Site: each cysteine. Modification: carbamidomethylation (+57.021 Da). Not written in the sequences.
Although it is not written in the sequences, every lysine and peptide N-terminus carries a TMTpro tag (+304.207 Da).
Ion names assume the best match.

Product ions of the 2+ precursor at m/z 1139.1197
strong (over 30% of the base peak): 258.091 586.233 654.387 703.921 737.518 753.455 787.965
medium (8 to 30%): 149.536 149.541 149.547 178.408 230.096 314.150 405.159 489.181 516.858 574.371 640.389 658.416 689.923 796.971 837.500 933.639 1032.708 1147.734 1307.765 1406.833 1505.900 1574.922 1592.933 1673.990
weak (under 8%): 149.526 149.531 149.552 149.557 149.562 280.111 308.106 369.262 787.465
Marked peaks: 230.096 [int(PC-CO)], 258.091 [int(PC)], 280.111 [int(CF-CO)], 308.106 [int(CF)], 405.159 [int(PCF)], 489.181 [y3], 586.233 [y4], 703.921 [b7^2], 737.518 [b1], 753.455 [b8^2], 787.965 [b9-H2O^2], 796.971 [b9^2], 837.500 [b10-H2O^2], 933.639 [b3], 1032.708 [b4], 1147.734 [b5], 1307.765 [b6], 1406.833 [b7], 1505.900 [b8], 1574.922 [b9-H2O], 1592.933 [b9], 1673.990 [b10-H2O]
Suggested sequence: KPVVDCVVSVPCFY (99%)
PTMs: only the fixed ones; Chemical formula: C92[13C]14H167N19[15N]4O27S2; Calculated monoisotopic mass: 2276.2194 Da; Matched intensity: 72%; Cleavages seen: 10 of 13; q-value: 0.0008; Protein: Heat shock 70 kDa protein 4 (HSPA4, P34932); Neutral mass: 2276.225 Da; Termini: one end was not made by the enzyme; Residues whose order the peaks leave open: P2-V3, C12-Y14

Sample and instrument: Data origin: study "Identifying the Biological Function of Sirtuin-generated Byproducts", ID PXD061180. In terms of species, the sample is from Homo sapiens. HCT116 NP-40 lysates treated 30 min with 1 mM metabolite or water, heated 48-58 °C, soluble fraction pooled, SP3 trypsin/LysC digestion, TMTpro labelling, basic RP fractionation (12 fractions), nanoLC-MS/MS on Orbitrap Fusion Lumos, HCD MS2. Recorded for this sample: strain: HCT116; material: cell lysate; extract: soluble fraction after 48-58 °C heat gradient; multiplexed treatments: water control, O-acetyl-ADP-ribose, ADP-ribose, nicotinamide, NAD, AMP (1 mM each). The digesting enzyme was trypsin. Peptides were fragmented with HCD and the spectra were recorded on Orbitrap Fusion Lumos.